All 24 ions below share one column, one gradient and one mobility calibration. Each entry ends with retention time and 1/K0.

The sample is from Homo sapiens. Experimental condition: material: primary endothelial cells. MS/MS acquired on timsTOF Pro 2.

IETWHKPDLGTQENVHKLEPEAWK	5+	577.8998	28.0	0.909
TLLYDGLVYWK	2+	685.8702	53.1	0.998
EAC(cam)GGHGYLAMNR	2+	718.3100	12.0	0.983
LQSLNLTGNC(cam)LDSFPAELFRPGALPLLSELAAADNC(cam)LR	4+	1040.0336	63.9	1.246
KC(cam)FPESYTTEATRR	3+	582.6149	11.6	0.869
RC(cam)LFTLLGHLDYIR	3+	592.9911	50.2	0.909
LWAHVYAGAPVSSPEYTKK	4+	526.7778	24.8	0.891
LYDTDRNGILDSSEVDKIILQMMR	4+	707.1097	60.9	0.936
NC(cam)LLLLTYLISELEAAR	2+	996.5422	64.2	1.271
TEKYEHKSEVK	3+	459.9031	1.9	0.751
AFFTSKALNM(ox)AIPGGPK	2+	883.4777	33.7	1.112
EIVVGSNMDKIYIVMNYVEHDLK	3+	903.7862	60.4	1.136
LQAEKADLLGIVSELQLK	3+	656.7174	57.5	0.979
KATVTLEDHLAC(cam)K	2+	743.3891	13.2	1.044
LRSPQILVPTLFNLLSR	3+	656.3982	61.7	0.861
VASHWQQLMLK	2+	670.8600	27.6	0.991
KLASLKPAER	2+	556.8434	8.0	0.905
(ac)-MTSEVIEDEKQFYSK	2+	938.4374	39.7	1.205
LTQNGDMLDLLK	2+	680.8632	45.0	0.998
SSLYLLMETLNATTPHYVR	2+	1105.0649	58.5	1.351
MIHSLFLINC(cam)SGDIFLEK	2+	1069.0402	56.8	1.245
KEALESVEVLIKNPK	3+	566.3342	30.7	0.885
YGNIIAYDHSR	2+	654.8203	15.4	0.997
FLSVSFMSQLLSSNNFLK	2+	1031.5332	63.0	1.314